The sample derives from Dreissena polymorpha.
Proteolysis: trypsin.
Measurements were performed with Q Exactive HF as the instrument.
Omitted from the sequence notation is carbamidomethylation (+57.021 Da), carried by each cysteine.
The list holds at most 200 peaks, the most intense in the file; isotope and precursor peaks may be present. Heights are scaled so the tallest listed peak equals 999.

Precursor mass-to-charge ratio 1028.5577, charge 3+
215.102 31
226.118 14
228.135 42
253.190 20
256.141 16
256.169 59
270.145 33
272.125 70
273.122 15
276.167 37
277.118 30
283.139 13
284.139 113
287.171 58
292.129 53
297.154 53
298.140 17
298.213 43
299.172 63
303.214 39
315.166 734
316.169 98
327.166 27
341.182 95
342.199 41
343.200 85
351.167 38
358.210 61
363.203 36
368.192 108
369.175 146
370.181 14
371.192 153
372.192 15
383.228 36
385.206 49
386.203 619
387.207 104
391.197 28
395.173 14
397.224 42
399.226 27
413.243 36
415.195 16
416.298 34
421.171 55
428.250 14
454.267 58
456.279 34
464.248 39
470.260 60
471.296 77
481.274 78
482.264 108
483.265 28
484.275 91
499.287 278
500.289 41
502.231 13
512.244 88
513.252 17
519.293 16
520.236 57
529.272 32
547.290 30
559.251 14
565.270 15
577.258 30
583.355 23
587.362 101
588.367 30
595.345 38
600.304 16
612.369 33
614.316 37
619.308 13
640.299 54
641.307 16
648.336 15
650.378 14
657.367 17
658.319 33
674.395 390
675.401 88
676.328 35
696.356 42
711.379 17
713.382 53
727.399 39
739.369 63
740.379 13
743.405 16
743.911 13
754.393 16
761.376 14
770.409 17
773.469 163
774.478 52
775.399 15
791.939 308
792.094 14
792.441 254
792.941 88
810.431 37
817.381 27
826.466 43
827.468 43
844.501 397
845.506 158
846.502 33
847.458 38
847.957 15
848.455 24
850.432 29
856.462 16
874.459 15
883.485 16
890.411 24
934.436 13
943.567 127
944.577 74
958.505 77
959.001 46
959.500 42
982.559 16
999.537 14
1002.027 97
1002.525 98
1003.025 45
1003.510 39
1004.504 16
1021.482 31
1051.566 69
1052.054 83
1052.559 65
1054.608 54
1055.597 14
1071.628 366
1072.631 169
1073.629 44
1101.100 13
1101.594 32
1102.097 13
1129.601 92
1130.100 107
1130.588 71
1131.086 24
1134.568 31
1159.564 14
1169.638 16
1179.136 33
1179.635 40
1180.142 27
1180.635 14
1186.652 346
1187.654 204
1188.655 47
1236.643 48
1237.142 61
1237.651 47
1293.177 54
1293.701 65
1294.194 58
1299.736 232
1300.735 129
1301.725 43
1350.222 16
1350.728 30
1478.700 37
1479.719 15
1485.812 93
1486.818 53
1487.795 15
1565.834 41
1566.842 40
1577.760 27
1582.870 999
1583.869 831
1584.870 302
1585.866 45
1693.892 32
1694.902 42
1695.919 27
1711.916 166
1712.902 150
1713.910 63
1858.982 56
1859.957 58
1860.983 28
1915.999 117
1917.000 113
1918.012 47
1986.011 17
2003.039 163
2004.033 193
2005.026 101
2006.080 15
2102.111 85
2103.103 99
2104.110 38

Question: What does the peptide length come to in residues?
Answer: It has 29 residues.

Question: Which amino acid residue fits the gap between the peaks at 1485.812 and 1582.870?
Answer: Observed difference: 97.058. Matching residue: proline (P). Residue mass: 97.053.

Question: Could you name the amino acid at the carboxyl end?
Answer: Arginine (R).

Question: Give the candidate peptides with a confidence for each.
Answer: SNLAIIDVGVVSGFEPWLDQVAVSGNLKR, probability 99%

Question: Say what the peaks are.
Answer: 303.214 = y2+; 416.298 = y3+; 587.362 = y5+; 674.395 = y6+; 773.469 = y7+; 844.501 = y8+; 943.567 = y9+; 1071.628 = y10+; 1186.652 = y11+; 1299.736 = y12+; 650.378 = y12++; 1485.812 = y13+; 743.405 = y13++; 1582.870 = y14+; 791.939 = y14++; 1711.916 = y15+; 856.462 = y15++; 1858.982 = y16+; 1915.999 = y17+; 958.505 = y17++; 2003.039 = y18+; 1002.027 = y18++; 2102.111 = y19+; 1129.601 = y21++; 1179.136 = y22++; 1236.643 = y23++; 315.166 = b3+; 386.203 = b4+; 499.287 = b5+; 612.369 = b6+; 727.399 = b7+; 826.466 = b8+; 883.485 = b9+; 982.559 = b10+; 657.367 = y6-NH3+; 1054.608 = y10-NH3+; 1565.834 = y14-NH3+; 1693.892 = y15-H2O+; 847.458 = y15-H2O++; 1986.011 = y18-NH3+; 297.154 = b3-H2O+; 298.140 = b3-NH3+; 368.192 = b4-H2O+; 369.175 = b4-NH3+; 481.274 = b5-H2O+; 482.264 = b5-NH3+; 595.345 = b6-NH3+; 287.171 = a3+; 358.210 = a4+; 471.296 = a5+; 215.102 = int(DV); 228.135 = int(NL); 272.125 = int(DVG); 277.118 = int(FE); 284.139 = int(PW); 292.129 = int(SGF); 298.213 = int(LAI); 299.172 = int(NLA); 342.199 = int(IID); 343.200 = int(GVVS); 371.192 = int(DVGV); 385.206 = int(IDVG); 391.197 = int(VSGF); 397.224 = int(PWL); 413.243 = int(AIID); 415.195 = int(WLD); 421.171 = int(SGFE); 316.169 = b3+ iso1; 370.181 = b4-NH3+ iso1; 372.192 = int(DVGV) iso1; 387.207 = b4+ iso1; 483.265 = b5-NH3+ iso1; 500.289 = b5+ iso1; 588.367 = y5+ iso1; 675.401 = y6+ iso1; 743.911 = y13++ iso1; 774.478 = y7+ iso1; 792.441 = y14++ iso1; 792.941 = y14++ iso2; 827.468 = b8+ iso1; 845.506 = y8+ iso1; 846.502 = y8+ iso2; 847.957 = y15-H2O++ iso1; 848.455 = y15-H2O++ iso2; 944.577 = y9+ iso1; 959.001 = y17++ iso1; 959.500 = y17++ iso2; 1002.525 = y18++ iso1; 1003.025 = y18++ iso2; 1072.631 = y10+ iso1; 1073.629 = y10+ iso2; 1130.100 = y21++ iso1; 1179.635 = y22++ iso1; 1180.142 = y22++ iso2; 1180.635 = y22++ iso3; 1187.654 = y11+ iso1; 1188.655 = y11+ iso2; 1237.142 = y23++ iso1; 1237.651 = y23++ iso2; 1300.735 = y12+ iso1; 1486.818 = y13+ iso1; 1566.842 = y14-NH3+ iso1; 1583.869 = y14+ iso1; 1584.870 = y14+ iso2; 1585.866 = y14+ iso3; 1694.902 = y15-H2O+ iso1; 1695.919 = y15-H2O+ iso2; 1917.000 = y17+ iso1; 1918.012 = y17+ iso2; 2004.033 = y18+ iso1; 2005.026 = y18+ iso2; 2103.103 = y19+ iso1; 2104.110 = y19+ iso2

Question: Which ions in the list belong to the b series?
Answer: b3, b4, b5, b6, b7, b8, b9 and b10.